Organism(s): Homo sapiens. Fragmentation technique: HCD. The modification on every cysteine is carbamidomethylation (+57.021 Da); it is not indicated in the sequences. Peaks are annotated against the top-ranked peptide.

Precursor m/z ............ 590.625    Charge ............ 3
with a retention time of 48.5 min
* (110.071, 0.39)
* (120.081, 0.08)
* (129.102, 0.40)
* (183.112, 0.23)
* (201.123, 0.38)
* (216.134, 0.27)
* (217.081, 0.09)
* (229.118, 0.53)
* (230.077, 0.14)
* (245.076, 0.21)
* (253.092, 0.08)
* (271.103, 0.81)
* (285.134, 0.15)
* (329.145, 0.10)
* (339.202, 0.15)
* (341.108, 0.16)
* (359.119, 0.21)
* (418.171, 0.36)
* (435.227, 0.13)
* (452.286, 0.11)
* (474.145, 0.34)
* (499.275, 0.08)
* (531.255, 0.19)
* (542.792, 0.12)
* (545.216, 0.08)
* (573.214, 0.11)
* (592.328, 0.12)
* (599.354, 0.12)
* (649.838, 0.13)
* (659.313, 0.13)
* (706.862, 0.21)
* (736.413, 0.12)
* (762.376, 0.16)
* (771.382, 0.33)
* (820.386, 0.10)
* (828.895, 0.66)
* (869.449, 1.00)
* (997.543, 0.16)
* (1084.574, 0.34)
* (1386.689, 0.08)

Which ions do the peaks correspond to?
271.103: y(2); 418.171: y(3); 531.255: y(4); 659.313: y(5); 869.449: y(7); 435.227: y(7)^2+; 997.543: y(8); 499.275: y(8)^2+; 1084.574: y(9); 542.792: y(9)^2+; 592.328: y(10)^2+; 649.838: y(11)^2+; 706.862: y(12)^2+; 771.382: y(13)^2+; 828.895: y(14)^2+; 229.118: b(2); 253.092: y(2)-18; 762.376: y(13)-18^2+; 820.386: y(14)-17^2+; 201.123: a(2); 216.134: internal SK; 217.081: internal DE-28; 230.077: internal ND; 245.076: internal DE; 285.134: internal FH; 329.145: internal NDV; 339.202: internal PLQ; 341.108: internal DEN-18; 359.119: internal DEN; 452.286: internal PLQI; 474.145: internal DEND; 599.354: internal PLQIF; 736.413: internal PLQIFH; 110.071: imm H; 120.081: imm F

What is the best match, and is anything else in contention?
IDENDVSKPLQIFHD, 99%

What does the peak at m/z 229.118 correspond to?
m/z 229.118 is labelled b(2), which refers to the first 2 residues (ID), charge 1+.

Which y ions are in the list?
y2, y3, y4, y5, y7, y8, y9, y10, y11, y12, y13 and y14.